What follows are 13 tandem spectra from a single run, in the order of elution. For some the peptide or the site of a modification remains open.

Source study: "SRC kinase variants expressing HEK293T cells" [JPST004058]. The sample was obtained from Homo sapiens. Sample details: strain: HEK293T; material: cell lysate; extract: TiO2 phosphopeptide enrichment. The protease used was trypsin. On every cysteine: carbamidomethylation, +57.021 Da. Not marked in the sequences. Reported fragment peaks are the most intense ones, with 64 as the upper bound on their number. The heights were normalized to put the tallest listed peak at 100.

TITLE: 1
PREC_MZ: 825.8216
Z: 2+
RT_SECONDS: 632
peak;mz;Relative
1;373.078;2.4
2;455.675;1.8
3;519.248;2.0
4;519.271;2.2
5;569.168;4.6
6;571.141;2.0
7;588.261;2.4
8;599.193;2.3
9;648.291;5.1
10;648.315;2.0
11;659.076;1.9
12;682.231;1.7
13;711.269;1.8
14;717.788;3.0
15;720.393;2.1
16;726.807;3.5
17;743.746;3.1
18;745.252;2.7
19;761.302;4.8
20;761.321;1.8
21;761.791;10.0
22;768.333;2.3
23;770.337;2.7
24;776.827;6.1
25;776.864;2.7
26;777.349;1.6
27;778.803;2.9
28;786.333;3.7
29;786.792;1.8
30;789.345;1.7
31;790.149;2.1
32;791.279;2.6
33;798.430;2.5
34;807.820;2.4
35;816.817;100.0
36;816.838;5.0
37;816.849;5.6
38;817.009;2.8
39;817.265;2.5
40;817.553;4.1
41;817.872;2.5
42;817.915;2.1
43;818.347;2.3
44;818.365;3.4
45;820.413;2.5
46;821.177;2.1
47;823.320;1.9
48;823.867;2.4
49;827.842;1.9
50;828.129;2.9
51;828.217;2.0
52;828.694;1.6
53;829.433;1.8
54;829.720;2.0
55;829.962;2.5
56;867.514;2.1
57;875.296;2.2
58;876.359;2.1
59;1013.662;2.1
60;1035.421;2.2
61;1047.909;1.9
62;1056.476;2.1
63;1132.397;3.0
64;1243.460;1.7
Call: ESRY[Phospho]EEEEEQSR 95%
Interpreted peaks: precursor-H2O++ 816.817 | precursor-H3PO4++ 776.827 | y5 648.291 | y11++ 761.302 | y10++ 717.788 | b8 1132.397 | b5 745.252 | internal Y[Phospho]E 373.078 | b4-NH3 599.193 | y8 1035.421 | y4 519.248 | y6 777.349

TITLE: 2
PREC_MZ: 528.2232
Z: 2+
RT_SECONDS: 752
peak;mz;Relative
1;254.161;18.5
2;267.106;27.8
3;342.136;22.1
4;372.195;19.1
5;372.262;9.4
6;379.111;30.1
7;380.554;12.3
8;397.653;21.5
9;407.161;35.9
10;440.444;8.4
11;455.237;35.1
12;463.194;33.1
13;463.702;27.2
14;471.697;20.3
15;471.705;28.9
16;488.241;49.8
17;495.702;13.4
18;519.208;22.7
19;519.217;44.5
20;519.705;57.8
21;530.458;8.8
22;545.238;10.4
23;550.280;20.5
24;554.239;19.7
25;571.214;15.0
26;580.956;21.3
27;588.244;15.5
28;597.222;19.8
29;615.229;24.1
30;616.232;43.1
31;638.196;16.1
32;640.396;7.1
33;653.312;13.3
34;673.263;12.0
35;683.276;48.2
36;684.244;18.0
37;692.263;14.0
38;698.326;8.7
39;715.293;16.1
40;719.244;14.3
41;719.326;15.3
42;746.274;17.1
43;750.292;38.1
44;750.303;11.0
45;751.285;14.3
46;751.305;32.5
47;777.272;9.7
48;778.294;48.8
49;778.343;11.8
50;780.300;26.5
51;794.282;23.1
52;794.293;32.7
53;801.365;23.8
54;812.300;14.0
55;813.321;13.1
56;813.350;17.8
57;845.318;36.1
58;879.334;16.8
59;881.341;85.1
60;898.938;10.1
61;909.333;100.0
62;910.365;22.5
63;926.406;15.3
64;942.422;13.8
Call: RSQY[Phospho]YMK 90%
Interpreted peaks: b6 909.333 | y6-H2O 881.341 | precursor-NH3++ 519.705 | b5 778.294 | precursor-H2O++ 519.217 | a5 750.292 | b4 615.229 | b4-H2O 597.222 | b3 372.195 | y4 684.244 | y5 812.300

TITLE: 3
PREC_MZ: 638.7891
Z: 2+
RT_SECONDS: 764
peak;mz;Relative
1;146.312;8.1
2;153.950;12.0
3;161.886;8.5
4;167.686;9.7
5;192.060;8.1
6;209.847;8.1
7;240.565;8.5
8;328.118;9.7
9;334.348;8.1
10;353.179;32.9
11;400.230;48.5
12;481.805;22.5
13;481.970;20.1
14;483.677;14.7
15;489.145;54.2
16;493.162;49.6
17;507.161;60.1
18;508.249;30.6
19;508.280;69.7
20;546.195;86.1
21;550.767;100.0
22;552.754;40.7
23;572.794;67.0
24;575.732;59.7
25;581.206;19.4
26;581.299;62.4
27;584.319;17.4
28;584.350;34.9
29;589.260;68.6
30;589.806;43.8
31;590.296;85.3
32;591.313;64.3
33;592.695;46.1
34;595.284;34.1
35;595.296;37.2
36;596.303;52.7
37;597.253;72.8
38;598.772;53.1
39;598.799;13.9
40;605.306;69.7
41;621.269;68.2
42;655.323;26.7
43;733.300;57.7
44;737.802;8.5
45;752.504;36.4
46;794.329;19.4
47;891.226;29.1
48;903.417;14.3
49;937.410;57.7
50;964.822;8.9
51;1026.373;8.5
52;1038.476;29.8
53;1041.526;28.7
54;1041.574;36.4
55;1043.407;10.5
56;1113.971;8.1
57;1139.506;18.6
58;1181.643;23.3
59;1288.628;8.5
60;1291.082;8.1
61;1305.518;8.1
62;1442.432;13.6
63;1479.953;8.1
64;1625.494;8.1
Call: HTTSVS[Phospho]PSPAGR 45%; HT[Phospho]TSVSPSPAGR 20%; HTTS[Phospho]VSPSPAGR 20%; HTT[Phospho]SVSPSPAGR 5%
Positional isomers that this scan does not fully resolve.
Interpreted peaks for the first candidate: y7-H2O 733.300 | y9 937.410 | y4 400.230 | precursor-H3PO4++ 589.806 | b6-H3PO4 595.284 | b5-H2O 508.249 | y10 1038.476 | y11-H3PO4 1041.526 | y11 1139.506 | y6 584.319

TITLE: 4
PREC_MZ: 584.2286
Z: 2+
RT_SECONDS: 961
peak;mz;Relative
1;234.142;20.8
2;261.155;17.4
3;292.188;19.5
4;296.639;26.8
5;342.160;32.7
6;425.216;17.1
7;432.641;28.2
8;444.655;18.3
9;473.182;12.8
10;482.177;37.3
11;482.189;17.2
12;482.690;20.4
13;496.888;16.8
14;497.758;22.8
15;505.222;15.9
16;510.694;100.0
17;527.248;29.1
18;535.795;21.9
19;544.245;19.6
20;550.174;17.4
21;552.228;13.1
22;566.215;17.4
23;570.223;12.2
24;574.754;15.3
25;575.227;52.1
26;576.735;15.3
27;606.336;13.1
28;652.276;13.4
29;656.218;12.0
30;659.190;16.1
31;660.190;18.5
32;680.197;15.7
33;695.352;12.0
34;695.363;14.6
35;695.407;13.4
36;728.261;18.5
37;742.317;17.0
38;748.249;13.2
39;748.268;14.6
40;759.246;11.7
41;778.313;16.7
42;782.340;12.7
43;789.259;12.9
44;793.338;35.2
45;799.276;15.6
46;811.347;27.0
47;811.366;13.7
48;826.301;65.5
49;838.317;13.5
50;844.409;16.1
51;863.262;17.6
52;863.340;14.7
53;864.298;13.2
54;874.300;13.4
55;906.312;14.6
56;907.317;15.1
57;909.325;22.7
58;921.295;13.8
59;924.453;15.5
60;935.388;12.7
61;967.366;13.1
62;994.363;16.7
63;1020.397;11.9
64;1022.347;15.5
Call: FGHYY[Phospho]DASK 95%
Interpreted peaks: y8++ 510.694 | y6 826.301 | precursor-H2O++ 575.227 | b3 342.160 | y2 234.142 | y7++ isotope 482.690 | b6 863.262 | y7++ 482.189 | internal HYY[Phospho]D 659.190 | b4 505.222 | b5 748.249 | y7-H2O++ 473.182 | y8 1020.397

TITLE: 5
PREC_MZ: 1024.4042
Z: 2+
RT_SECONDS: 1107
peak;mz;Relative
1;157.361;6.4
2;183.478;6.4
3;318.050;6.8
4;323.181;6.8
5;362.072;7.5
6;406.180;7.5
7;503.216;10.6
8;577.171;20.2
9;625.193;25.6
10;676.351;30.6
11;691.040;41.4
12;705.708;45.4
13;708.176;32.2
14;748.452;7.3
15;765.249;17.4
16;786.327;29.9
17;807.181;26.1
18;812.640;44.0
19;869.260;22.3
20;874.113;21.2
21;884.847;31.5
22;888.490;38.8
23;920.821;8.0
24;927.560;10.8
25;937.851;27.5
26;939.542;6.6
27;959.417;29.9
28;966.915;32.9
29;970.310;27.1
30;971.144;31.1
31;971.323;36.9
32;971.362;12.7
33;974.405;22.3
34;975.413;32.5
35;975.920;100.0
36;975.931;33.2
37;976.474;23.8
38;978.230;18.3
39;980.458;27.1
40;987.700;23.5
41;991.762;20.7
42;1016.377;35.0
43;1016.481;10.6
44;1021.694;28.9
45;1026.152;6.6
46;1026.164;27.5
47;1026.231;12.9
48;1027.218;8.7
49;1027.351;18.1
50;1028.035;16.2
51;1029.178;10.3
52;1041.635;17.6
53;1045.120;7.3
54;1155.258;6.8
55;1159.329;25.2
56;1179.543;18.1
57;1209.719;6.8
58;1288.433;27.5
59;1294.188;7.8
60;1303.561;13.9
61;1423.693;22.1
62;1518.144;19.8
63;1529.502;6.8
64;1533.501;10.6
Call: GRES[Phospho]DEDTEDASETDLAK 60%
Interpreted peaks: precursor-H3PO4++ 975.413 | y6 676.351 | b8 970.310 | b5 625.193 | b7 869.260 | y11 1179.543

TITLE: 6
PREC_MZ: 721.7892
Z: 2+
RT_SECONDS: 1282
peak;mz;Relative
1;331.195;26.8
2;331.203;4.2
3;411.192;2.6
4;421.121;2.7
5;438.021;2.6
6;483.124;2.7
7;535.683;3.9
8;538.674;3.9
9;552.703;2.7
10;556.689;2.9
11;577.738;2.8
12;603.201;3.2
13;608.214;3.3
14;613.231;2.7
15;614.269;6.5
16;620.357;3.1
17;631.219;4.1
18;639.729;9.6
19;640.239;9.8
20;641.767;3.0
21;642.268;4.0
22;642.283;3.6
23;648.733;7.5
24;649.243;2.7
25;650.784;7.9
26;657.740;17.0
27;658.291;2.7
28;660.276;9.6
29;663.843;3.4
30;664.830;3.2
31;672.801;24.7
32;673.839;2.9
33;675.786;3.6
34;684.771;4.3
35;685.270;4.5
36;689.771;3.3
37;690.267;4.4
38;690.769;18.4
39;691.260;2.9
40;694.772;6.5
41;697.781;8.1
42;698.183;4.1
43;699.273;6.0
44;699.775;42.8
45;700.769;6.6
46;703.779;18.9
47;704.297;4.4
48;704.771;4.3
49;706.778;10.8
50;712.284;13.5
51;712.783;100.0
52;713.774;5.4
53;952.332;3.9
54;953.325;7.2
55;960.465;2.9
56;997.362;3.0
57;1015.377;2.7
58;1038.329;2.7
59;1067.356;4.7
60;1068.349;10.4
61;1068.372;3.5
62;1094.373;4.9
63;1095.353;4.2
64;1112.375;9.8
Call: AAMY[Phospho]DIISS[Phospho]PSK 35%; AAMY[Phospho]DIIS[Phospho]SPSK 20%; AAMYDIIS[Phospho]S[Phospho]PSK 5%
Positional isomers that this scan does not fully resolve.
Interpreted peaks for the first candidate: precursor-H2O++ 712.783 | y3 331.195 | precursor-H3PO4++ 672.801 | b9 1112.375 | b9-H2O 1094.373

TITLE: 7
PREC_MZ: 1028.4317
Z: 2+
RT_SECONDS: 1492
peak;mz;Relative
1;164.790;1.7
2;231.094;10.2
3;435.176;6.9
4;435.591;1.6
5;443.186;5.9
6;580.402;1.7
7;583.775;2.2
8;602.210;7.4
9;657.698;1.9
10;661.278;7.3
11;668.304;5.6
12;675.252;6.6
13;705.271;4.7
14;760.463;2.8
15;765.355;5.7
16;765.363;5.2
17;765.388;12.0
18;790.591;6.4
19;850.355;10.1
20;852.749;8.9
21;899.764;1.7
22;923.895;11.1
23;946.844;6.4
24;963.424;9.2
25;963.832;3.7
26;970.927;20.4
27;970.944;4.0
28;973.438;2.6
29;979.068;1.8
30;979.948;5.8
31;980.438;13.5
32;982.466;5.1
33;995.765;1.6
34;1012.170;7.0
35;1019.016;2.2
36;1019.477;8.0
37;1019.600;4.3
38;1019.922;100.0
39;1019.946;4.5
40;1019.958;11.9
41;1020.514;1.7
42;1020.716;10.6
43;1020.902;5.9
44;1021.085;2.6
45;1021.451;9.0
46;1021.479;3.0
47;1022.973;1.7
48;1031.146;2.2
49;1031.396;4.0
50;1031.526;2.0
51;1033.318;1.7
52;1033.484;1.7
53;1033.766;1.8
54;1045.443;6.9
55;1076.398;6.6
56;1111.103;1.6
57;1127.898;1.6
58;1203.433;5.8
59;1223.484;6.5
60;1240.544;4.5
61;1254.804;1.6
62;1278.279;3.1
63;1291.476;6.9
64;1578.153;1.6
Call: QTETEMLY[Phospho]GSAPRTPS[Phospho]K 50%; QTETEMLY[Phospho]GSAPRT[Phospho]PSK 35%
Positional isomers that this scan does not fully resolve.
Interpreted peaks for the first candidate: precursor-NH3++ 1019.922 | y9 980.438 | y9-NH3 963.424 | b11 1291.476 | b8 1076.398 | y10 1223.484 | b16-NH3++ 946.844 | b4-NH3 443.186 | b10-NH3 1203.433 | y5 668.304 | y6 765.363

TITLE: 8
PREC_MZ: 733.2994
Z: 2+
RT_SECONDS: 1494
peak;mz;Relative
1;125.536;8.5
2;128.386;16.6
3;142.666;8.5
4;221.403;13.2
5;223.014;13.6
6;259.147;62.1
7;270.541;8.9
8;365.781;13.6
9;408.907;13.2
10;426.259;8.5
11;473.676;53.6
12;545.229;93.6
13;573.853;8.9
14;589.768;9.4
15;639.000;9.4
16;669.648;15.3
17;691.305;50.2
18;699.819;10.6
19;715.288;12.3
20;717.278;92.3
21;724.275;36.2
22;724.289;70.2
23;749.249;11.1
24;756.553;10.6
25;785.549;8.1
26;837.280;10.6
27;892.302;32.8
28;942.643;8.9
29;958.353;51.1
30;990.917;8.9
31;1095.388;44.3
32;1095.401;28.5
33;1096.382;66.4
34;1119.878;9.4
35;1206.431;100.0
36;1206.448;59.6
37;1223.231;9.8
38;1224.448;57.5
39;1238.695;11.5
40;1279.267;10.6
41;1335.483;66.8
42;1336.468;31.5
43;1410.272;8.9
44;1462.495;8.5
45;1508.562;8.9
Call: LQEDTQY[Phospho]MAMR 90%
Interpreted peaks: y9-H2O 1206.431 | precursor-H2O++ 724.289 | y10-NH3 1335.483 | y9 1224.448 | b7 958.353 | y8 1095.401

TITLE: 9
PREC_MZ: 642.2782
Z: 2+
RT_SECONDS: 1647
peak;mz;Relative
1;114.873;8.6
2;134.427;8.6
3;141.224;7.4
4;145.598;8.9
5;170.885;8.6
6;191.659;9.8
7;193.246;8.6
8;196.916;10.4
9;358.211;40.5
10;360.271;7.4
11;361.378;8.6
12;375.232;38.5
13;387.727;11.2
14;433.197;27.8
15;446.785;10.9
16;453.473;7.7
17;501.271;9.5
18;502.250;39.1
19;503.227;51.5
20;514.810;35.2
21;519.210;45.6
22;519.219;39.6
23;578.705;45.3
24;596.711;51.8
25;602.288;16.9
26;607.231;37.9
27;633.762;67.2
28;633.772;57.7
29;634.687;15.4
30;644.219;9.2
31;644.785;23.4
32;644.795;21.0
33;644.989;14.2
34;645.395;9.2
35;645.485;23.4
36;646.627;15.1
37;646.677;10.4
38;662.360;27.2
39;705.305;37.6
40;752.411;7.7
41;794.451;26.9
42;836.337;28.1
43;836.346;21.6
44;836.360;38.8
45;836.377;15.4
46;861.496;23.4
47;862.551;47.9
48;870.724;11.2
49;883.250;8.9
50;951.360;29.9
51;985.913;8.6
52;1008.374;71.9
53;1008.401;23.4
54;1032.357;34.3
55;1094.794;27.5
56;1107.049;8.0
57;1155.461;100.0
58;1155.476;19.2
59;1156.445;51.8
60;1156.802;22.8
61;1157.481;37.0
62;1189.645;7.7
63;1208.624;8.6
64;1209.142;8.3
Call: KFGDMSY[Phospho]SIR 99%
Interpreted peaks: y9 1155.461 | y8 1008.374 | precursor-NH3++ 633.762 | y3-NH3 358.211 | y3 375.232 | y5 705.305 | y7 951.360 | y6 836.337

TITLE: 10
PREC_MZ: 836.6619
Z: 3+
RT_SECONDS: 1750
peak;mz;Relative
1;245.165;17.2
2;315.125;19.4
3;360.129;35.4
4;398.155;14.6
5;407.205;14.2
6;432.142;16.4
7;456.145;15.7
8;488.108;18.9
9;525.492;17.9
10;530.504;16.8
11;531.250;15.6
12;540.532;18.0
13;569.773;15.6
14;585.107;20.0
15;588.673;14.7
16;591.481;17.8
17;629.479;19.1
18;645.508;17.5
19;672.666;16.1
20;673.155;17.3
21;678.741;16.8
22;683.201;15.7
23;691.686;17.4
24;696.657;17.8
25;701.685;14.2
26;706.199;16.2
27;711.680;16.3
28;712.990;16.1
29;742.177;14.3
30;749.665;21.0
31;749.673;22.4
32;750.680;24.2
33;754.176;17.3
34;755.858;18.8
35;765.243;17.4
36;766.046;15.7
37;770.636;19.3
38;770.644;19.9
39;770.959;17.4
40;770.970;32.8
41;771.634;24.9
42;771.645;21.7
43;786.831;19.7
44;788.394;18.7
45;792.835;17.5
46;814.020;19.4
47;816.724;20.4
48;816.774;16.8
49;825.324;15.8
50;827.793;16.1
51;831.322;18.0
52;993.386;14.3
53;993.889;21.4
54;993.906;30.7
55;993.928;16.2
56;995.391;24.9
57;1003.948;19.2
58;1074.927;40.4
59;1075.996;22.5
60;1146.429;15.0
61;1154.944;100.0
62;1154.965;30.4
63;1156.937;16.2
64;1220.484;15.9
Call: AQCYMDTEQY[Phospho]EEAVRDYEK 50%; AQCYMDTEQYEEAVRDY[Phospho]EK 5%
Positional isomers that this scan does not fully resolve.
Interpreted peaks for the first candidate: y17++ 1154.944 | y16++ 1074.927 | b3 360.129 | y9++ 569.773 | y17-NH3++ 1146.429

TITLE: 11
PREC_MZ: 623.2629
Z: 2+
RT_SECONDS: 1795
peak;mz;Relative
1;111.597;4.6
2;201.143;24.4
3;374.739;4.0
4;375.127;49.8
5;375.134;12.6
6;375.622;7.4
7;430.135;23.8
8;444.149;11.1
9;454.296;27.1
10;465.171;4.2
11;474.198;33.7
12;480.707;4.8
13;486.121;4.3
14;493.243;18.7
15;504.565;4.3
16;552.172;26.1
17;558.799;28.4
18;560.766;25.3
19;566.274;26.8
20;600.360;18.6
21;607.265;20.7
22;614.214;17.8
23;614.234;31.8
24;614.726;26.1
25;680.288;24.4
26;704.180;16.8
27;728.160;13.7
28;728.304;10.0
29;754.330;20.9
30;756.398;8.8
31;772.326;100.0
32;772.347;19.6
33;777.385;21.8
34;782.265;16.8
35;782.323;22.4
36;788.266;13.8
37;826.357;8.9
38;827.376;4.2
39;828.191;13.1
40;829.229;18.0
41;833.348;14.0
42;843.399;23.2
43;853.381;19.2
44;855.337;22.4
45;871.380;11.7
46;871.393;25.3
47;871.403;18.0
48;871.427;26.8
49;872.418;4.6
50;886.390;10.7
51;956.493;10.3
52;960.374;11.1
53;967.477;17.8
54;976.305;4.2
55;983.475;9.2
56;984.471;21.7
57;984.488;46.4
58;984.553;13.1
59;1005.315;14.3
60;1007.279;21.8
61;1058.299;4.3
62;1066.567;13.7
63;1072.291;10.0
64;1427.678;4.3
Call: KATVY[Phospho]EVIY[Phospho] 85%
Interpreted peaks: b6 772.326 | b8 984.488 | y3 474.198 | b7 871.393 | a7 843.399 | b7-H2O 853.381 | y2 375.134 | internal TVY[Phospho] 444.149

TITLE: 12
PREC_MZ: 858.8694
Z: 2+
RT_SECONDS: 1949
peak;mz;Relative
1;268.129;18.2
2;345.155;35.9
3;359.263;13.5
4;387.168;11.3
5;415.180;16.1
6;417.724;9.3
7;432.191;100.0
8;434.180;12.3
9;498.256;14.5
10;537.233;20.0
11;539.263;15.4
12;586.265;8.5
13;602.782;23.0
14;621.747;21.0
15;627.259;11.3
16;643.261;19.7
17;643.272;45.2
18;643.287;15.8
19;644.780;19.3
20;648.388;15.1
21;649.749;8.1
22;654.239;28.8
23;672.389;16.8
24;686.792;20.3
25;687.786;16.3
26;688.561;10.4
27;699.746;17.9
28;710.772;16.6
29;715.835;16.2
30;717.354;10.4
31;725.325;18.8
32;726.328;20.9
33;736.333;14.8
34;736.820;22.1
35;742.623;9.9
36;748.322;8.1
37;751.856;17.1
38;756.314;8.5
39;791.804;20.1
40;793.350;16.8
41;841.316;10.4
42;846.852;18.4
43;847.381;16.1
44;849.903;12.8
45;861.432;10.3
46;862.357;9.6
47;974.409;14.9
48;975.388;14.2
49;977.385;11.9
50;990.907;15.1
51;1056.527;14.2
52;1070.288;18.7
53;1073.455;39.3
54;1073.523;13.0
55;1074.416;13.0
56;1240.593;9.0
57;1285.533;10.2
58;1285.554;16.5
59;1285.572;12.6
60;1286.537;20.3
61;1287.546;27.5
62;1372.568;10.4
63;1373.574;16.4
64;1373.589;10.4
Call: MNVSPDVNY[Phospho]EELAR 90%
Interpreted peaks: b4 432.191 | y10++ 643.272 | y8 1073.455 | b3 345.155 | y11++ 686.792 | y8++ 537.233 | b7-H2O 725.325 | y13++ 793.350 | y10 1285.554 | y11 isotope 1373.574 | y7 974.409 | y12++ 736.333 | y11 1372.568

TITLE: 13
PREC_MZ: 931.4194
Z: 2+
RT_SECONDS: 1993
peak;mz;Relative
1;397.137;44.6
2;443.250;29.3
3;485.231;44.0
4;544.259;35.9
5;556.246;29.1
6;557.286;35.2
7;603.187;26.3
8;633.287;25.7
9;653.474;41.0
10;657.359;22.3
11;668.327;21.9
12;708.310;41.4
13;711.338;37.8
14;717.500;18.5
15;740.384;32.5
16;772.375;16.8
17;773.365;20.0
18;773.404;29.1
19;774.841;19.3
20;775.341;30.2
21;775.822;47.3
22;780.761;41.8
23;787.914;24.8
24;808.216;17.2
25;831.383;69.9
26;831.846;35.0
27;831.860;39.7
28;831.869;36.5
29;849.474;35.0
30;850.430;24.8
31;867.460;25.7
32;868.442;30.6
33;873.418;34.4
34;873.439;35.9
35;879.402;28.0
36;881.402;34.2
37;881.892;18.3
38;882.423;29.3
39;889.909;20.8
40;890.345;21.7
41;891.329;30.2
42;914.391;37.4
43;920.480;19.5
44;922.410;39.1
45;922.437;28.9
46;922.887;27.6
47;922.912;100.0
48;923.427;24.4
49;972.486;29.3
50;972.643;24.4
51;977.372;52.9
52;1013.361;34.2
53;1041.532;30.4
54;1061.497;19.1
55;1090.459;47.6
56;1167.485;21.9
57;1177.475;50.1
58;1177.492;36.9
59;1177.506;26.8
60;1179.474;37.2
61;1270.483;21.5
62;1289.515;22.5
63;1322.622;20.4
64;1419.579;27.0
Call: SLLENQSLSSSCES[Phospho]LK 50%; SLLENQSLSSS[Phospho]CESLK 30%; SLLENQSLSS[Phospho]SCESLK 10%
Positional isomers that this scan does not fully resolve.
Interpreted peaks for the first candidate: precursor-NH3++ 922.912 | y8 977.372 | y10 1177.475 | y9 1090.459 | precursor-H2O++ 922.410 | b5 557.286 | b8-NH3 868.442 | b10-H2O 1041.532 | b4 443.250 | precursor-H3PO4++ 882.423 | b9 972.486 | y4 556.246 | y8-H3PO4 879.402 | y12 1419.579 | b8-H2O 867.460 | b6-NH3 668.327 | y7 890.345 | b7 772.375